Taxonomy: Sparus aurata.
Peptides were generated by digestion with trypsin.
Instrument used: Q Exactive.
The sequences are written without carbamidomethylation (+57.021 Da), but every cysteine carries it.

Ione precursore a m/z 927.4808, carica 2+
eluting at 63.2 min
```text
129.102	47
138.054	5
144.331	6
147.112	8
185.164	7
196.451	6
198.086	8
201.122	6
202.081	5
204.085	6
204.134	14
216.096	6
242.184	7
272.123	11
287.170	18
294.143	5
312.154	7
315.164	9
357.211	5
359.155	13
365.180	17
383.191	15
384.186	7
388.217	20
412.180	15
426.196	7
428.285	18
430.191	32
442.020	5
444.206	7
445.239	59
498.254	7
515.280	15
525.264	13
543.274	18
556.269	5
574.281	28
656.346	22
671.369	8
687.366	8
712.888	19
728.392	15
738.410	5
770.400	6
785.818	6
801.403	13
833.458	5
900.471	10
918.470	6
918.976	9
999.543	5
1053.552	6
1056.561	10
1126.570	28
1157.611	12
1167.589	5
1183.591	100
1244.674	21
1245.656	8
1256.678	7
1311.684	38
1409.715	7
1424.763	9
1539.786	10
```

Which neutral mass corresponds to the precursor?
Computed: 1852.947 Da. Method: (m/z − 1.00728) × 2.

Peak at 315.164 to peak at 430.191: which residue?
The step is 115.027; aspartate (D) has residue mass 115.027 and matches it.

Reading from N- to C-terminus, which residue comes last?
K, lysine.

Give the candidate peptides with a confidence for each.
ASGVDIKGPEVNIEGPSGK
Reliability: 99%

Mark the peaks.
y1 at 147.112; y2 at 204.134; y4 at 388.217; y5 at 445.239; y6 at 574.281; y7 at 687.366; y8 at 801.403; y9 at 900.471; y11 at 1126.570; y12 at 1183.591; y13 at 1311.684; y13^2+ at 656.346; y14 at 1424.763; y14^2+ at 712.888; y15 at 1539.786; y15^2+ at 770.400; b3 at 216.096; b4 at 315.164; b5 at 430.191; b6 at 543.274; b7 at 671.369; b8 at 728.392; b11 at 1053.552; b12 at 1167.589; b14 at 1409.715; y1-H2O at 129.102; y6-H2O at 556.269; b3-H2O at 198.086; b5-H2O at 412.180; b6-H2O at 525.264; a4 at 287.170; a6 at 515.280; prec-H2O^2+ at 918.470; int IK at 242.184; int GVD at 272.123; int DIK at 357.211; int SGVD at 359.155; int GPEV at 383.191; prec-H2O^2+ iso1 at 918.976

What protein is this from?
AHNAK nucleoprotein (AHNAK, A0A671VWS5), residues 1538 to 1556.